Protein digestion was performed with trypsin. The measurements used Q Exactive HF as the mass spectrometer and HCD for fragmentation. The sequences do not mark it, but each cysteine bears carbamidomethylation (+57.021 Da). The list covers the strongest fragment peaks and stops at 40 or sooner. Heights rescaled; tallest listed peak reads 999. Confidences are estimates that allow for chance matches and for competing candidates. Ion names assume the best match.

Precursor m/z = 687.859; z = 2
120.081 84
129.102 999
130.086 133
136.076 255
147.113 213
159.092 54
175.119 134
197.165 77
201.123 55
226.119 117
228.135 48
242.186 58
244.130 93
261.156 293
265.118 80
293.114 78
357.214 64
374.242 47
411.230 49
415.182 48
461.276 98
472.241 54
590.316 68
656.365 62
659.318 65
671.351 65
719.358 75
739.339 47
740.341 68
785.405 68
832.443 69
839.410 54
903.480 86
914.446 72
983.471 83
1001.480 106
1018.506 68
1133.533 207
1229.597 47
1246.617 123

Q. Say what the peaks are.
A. 147.113 y1 +K | 261.156 y2 +N | 374.242 y3 +I | 461.276 y4 +S | 590.316 y5 +E | 719.358 y6 +E | 832.443 y7 +L | 903.480 y8 +A | 1018.506 y9 +D | 1133.533 y10 +D | 1246.617 y11 +L | 242.186 b2 +KL | 357.214 b3 +D | 472.241 b4 +D | 656.365 b6 +AL | 785.405 b7 +E | 914.446 b8 +E | 1001.480 b9 +S | 129.102 y1-H2O | 130.086 y1-NH3 | 244.130 y2-NH3 | 1229.597 y11-NH3 | 983.471 b9-H2O | 201.123 internal SI | 228.135 internal IN | 415.182 internal LDDA

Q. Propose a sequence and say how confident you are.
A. KLDDALEESINK [almost certain, 99%]

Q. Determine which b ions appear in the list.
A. b2, b3, b4, b6, b7, b8 and b9.